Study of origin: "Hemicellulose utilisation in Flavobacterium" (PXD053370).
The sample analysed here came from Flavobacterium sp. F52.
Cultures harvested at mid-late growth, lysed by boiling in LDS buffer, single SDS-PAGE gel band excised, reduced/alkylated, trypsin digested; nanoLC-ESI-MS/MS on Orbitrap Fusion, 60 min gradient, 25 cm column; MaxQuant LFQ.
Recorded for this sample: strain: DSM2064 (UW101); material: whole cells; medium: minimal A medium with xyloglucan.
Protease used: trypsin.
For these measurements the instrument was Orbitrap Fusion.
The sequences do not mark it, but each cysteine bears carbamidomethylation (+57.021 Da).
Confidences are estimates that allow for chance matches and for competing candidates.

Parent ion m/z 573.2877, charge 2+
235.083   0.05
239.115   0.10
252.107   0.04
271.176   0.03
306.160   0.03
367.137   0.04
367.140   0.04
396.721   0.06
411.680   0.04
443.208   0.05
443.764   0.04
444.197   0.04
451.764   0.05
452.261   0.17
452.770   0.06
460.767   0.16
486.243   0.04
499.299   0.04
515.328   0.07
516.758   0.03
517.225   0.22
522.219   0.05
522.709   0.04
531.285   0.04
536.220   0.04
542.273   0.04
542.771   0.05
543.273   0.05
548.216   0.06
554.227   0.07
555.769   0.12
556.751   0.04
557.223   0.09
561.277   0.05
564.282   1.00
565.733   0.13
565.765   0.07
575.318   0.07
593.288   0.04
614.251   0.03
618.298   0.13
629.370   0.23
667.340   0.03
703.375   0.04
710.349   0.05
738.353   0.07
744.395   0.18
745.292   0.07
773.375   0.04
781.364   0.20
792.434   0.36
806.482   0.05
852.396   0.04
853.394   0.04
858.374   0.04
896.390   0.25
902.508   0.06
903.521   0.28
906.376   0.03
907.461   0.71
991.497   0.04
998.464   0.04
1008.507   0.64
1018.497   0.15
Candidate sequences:
1. HTYDNNLIR (confidence 99%)
PTMs: none
Molecular formula: C49H76N16O16
Calculated mass: 1144.5625 Da
Precursor error: -1.5 ppm
Matched intensity: 42%
Bond coverage: 7 of 8
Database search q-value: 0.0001
Observed mass: 1144.561 Da
Fragment annotation: 239.115 b2, 271.176 y2-NH3, 515.328 y4, 564.282 precursor-H2O++, 629.370 y5, 744.395 y6, 745.292 b6, 858.374 b7, 907.461 y7, 1008.507 y8